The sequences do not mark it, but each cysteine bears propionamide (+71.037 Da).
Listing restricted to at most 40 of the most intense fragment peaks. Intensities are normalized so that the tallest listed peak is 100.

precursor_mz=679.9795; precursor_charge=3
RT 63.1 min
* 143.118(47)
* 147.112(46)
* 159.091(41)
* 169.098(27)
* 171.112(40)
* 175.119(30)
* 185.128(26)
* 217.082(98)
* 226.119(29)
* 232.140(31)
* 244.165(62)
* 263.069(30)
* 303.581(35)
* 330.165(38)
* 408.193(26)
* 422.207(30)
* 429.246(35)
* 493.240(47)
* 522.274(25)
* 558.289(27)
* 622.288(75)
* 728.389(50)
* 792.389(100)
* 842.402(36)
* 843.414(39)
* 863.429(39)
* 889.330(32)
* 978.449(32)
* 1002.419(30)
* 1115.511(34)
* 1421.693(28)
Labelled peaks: 792.389 (y7), 217.082 (b2), 622.288 (y5), 728.389 (y7-CH4SO), 493.240 (y4), 143.118 (int. GL-CO), 147.112 (y1), 159.091 (Imm-W), 171.112 (int. GL), 863.429 (y8), 330.165 (b3), 842.402 (b8), 429.246 (y4-CH4SO), 978.449 (y9), 422.207 (y3), 263.069 (int. M[+15.9949]D), 169.098 (int. PA), 558.289 (y5-CH4SO)
Best hit: TDLPAWSAAM[+15.9949]DAGLEAM[+15.9949]QK
Confidence: confident
Close rivals: nothing close
Mods: oxidation on M10 and oxidation on M17; Calculated mass: 2036.9183 Da; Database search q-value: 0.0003; Protein: Triokinase/FMN cyclase (TKFC, Q58DK4); Protein positions: 466-484; Taxon: Bos taurus; Precursor neutral mass: 2036.917 Da

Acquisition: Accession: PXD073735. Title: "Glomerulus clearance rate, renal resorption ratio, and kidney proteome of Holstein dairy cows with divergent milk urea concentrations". Taxonomy: Bos taurus. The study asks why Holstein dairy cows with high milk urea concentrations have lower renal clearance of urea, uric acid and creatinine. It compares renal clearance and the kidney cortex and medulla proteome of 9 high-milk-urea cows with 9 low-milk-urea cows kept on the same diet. Conditions of this sample: strain: German Holstein; material: kidney cortex and medulla; medium: total mixed ration, 15% crude protein. Peptides were produced with trypsin as the protease. The measurements were made on Q Exactive HF.